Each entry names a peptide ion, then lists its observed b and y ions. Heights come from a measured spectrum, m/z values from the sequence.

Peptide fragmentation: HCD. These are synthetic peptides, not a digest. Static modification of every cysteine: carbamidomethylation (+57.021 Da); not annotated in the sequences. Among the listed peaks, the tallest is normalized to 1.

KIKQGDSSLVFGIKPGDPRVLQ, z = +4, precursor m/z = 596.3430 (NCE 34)
[
1056.605=0.02 [b10]
1009.579=0.03 [y9]
957.536=0.08 [b9]
881.484=0.35 [y8]
844.452=0.06 [b8]
784.431=0.03 [y7]
769.956=0.02 [y14²⁺]
757.420=0.02 [b7]
713.414=0.09 [y13²⁺]
670.388=0.03 [b6]
663.880=0.24 [y12²⁺]
612.383=1.00 [y5]
590.346=0.10 [y11²⁺]
528.806=0.02 [b10²⁺]
505.293=0.10 [y9²⁺]
479.272=0.05 [b9²⁺]
441.246=0.09 [y8²⁺]
422.730=0.02 [b8²⁺]
379.214=0.01 [b7²⁺]
335.698=0.02 [b6²⁺]
260.160=0.01 [y2]
242.186=0.07 [b2]
147.076=0.09 [y1]
]

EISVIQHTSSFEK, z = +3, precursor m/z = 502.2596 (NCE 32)
[
1076.537=0.14 [y9]
963.453=0.20 [y8]
835.394=0.77 [y7]
698.336=0.45 [y6]
688.364=0.02 [y12²⁺]
631.822=0.72 [y11²⁺]
597.288=0.22 [y5]
588.306=0.19 [y10²⁺]
538.772=1.00 [y9²⁺]
510.256=0.07 [y4]
482.230=0.15 [y8²⁺]
423.224=0.04 [y3]
418.201=0.42 [y7²⁺]
276.155=0.08 [y2]
243.134=0.07 [b2]
147.113=0.20 [y1]
]

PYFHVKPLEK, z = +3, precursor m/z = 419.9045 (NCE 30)
[
997.583=0.01 [y8]
850.515=0.15 [y7]
772.414=0.04 [b6]
713.456=0.33 [y6]
644.319=0.17 [b5]
614.387=0.36 [y5]
580.827=0.58 [y9²⁺]
556.300=0.06 [b9²⁺]
545.251=0.38 [b4]
499.295=0.41 [y8²⁺]
491.779=0.05 [b8²⁺]
486.292=1.00 [y4]
435.237=0.04 [b7²⁺]
425.761=0.71 [y7²⁺]
408.192=0.14 [b3]
389.239=0.11 [y3]
386.711=0.08 [b6²⁺]
357.231=0.04 [y6²⁺]
307.697=0.02 [y5²⁺]
276.155=0.26 [y2]
273.129=0.11 [b4²⁺]
261.123=0.25 [b2]
243.650=0.10 [y4²⁺]
147.113=0.35 [y1]
]

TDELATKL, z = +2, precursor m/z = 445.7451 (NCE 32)
[
789.435=0.21 [y7]
674.408=0.29 [y6]
545.366=0.27 [y5]
530.246=0.06 [b5]
459.209=0.03 [b4]
432.282=0.51 [y4]
380.198=0.01 [b7²⁺]
361.245=0.35 [y3]
346.124=0.41 [b3]
260.197=0.57 [y2]
217.082=1.00 [b2]
132.102=0.13 [y1]
]

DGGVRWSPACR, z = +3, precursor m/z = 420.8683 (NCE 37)
[
776.351=0.19 [y6]
758.358=0.07 [b7]
671.326=0.03 [b6]
590.271=0.19 [y5]
573.285=0.27 [y10²⁺]
544.775=0.28 [y9²⁺]
516.264=0.12 [y8²⁺]
503.239=1.00 [y4]
485.247=0.15 [b5]
466.730=0.08 [y7²⁺]
406.187=0.59 [y3]
335.150=0.19 [y2]
252.123=0.09 [y4²⁺]
230.077=0.09 [b3]
175.119=0.94 [y1]
173.056=0.16 [b2]
]

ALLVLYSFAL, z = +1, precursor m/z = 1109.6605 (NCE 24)
[
978.566=1.00 [b9]
907.529=0.26 [b8]
760.460=0.26 [b7]
713.387=0.18 [y6]
673.428=0.53 [b6]
600.303=0.12 [y5]
510.365=0.41 [b5]
397.281=0.41 [b4]
298.213=0.15 [b3]
]